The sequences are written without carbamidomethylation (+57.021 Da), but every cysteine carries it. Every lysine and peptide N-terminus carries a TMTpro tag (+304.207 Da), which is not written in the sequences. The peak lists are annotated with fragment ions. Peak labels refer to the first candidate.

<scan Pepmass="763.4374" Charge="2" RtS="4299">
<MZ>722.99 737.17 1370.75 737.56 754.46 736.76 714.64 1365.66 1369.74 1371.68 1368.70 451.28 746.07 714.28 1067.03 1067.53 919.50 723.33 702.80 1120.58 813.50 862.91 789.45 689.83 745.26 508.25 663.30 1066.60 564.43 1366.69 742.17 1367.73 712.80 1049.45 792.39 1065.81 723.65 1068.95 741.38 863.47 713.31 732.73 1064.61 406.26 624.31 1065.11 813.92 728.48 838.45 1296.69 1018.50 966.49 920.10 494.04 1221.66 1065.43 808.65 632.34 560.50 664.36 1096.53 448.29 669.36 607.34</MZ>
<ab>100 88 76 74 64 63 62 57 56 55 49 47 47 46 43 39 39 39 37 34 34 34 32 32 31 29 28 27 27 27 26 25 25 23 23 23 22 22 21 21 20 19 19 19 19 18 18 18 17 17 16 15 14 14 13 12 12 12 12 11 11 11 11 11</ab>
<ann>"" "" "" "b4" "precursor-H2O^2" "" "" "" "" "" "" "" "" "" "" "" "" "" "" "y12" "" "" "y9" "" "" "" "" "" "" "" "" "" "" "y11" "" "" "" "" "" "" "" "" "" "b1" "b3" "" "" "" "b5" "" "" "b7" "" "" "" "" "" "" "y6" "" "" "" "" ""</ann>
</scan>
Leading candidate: TAFLTGAASGIGR (fairly high, 90%)
PTMs: only the fixed ones
Calculated mass: 1524.8585 Da
Matched intensity: 15%
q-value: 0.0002
Species: Streptomyces formicae
Neutral mass: 1524.860 Da
Stretches of unproven order: G6-A7, A8-R13

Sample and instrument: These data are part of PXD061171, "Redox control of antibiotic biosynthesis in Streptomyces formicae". The specimen is from Streptomyces formicae. Conditions of this sample: material: whole-cell biomass; medium: SFM agar; time: 5 days growth. Protein cleavage by trypsin. The instrument was Orbitrap Eclipse, and the fragmentation method was CID. Fragment m/z values are accurate only to about 0.5.